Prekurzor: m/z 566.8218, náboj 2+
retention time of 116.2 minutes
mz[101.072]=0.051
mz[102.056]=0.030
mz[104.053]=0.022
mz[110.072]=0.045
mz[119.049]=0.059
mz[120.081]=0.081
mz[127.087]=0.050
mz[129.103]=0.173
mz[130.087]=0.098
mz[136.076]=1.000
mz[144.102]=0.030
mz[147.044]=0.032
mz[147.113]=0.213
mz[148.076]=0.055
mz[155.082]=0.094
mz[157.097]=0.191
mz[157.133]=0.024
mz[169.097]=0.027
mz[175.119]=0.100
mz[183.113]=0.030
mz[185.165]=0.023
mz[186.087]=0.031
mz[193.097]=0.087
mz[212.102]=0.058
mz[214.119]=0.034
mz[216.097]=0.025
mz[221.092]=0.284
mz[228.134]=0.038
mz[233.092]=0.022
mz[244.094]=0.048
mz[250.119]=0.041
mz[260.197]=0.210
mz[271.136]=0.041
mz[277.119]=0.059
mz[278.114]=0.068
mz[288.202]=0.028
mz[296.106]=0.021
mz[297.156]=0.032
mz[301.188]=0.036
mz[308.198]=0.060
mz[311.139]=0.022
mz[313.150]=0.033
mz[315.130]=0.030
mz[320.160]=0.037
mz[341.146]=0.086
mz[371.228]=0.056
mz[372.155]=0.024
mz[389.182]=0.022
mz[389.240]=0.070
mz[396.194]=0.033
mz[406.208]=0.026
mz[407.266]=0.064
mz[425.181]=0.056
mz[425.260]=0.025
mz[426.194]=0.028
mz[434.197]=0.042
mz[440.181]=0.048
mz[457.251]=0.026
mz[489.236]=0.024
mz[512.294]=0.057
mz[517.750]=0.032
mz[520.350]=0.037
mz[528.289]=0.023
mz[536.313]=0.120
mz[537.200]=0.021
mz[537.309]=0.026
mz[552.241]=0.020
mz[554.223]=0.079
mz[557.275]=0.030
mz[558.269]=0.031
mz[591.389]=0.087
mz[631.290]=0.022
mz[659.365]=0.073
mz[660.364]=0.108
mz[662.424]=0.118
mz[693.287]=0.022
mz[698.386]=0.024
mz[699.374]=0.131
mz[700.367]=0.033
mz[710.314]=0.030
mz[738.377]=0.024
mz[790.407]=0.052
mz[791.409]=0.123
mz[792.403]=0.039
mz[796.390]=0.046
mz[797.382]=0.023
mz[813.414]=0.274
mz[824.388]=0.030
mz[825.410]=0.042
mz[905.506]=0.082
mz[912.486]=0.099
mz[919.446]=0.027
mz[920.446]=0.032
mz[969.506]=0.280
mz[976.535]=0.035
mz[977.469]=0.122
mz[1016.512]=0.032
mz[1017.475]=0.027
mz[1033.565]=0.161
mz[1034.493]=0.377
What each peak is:
y(1): 147.113
y(2): 260.197
y(3): 407.266
y(4): 520.350
y(5): 591.389
y(6): 662.424
y(8): 905.506
y(10): 1033.565
b(2): 157.097
b(3): 228.134
y(1)-NH3: 130.087
b(10)-NH3: 969.506
a(2): 129.103
internal-ANE: 315.130
internal-GANE: 372.155
imm E: 102.056
imm F: 120.081
Putative peptide: VGANEAALFLK, probability 0.99
Elemental formula: C52H85N13O15
Error: +0.2 ppm
Share of listed intensity explained: 26%
Bond coverage: 9 of 10
Organism: Gallus gallus
Neutral mass: 1131.629 Da

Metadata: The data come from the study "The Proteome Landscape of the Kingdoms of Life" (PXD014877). Conditions of this sample: organism: Gallus gallus; fraction: high-pH fraction 7. Protease: trypsin. Acquisition: HCD on Q Exactive.